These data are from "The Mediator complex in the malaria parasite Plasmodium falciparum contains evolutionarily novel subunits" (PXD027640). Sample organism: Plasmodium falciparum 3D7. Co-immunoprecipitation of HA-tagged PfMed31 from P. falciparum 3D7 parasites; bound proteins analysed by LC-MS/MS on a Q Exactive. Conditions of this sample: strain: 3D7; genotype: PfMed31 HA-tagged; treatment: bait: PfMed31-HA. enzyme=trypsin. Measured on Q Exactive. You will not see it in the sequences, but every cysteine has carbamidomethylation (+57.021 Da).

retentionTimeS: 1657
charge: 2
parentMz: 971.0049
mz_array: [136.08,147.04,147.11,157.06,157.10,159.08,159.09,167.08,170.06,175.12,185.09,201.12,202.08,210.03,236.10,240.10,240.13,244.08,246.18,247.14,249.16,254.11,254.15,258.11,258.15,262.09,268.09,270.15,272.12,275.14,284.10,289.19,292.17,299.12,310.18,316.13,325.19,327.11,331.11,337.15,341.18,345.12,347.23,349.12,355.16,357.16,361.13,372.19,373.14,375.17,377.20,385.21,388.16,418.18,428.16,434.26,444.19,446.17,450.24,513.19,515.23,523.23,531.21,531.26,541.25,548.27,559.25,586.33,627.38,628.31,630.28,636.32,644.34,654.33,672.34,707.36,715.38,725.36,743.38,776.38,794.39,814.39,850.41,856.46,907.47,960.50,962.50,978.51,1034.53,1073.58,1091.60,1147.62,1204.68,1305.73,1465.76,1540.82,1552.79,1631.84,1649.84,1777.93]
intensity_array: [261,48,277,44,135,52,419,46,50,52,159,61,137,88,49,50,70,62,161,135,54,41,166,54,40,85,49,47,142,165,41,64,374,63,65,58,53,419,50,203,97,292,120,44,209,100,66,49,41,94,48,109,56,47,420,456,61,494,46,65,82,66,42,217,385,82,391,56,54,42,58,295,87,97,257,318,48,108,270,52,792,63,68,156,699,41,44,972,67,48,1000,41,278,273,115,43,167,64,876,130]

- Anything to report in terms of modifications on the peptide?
  No, nothing to report.

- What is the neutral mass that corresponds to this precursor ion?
  M = (m/z − 1.00728) × 2 = 1939.995 Da.

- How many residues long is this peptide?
  It contains 18 residues.

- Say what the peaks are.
  - 147.11: y1 +K
- 246.18: y2 +V
- 347.23: y3 +T
- 434.26: y4 +S
- 636.32: y6 +SD
- 707.36: y7 +A
- 794.39: y8 +S
- 907.47: y9 +L
- 978.51: y10 +A
- 1091.60: y11 +L
- 1204.68: y12 +I
- 1305.73: y13 +T
- 1465.76: y14 +C
- 1552.79: y15 +S
- 1649.84: y16 +P
- 1777.93: y17 +K
- 292.17: b2 +YK
- 850.41: b7
- 1034.53: b9 +LA
- 1147.62: b10 +L
- 776.38: y8-H2O
- 960.50: y10-H2O
- 1073.58: y11-H2O
- 1631.84: y16-H2O
- 275.14: b2-NH3
- 372.19: b3-NH3
- 644.34: b12-H2O^2+
- 962.50: prec-NH3^2+
- 157.10: internal-PS-CO
- 159.08: internal-SA
- 167.08: internal-PS-H2O
- 185.09: internal-PS
- 201.12: internal-LS
- 244.08: internal-CT-H2O
- 262.09: internal-CT
- 327.11: internal-PSC-H2O
- 331.11: internal-SCT-H2O
- 345.12: internal-PSC
- 349.12: internal-SCT
- 357.16: internal-CTI-H2O
- 361.13: internal-SASD
- 375.17: internal-CTI
- 446.17: internal-PSCT
- 559.25: internal-PSCTI
- 672.34: internal-PSCTIL
- 136.08: Y immonium

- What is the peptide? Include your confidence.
  YKPSCTILALSASDSTVK [confident, 99%]

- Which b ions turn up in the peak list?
  b2, b7, b9 and b10.

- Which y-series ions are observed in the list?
  y1, y2, y3, y4, y6, y7, y8, y9, y10, y11, y12, y13, y14, y15, y16 and y17.

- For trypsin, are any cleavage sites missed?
  Missed cleavages: none.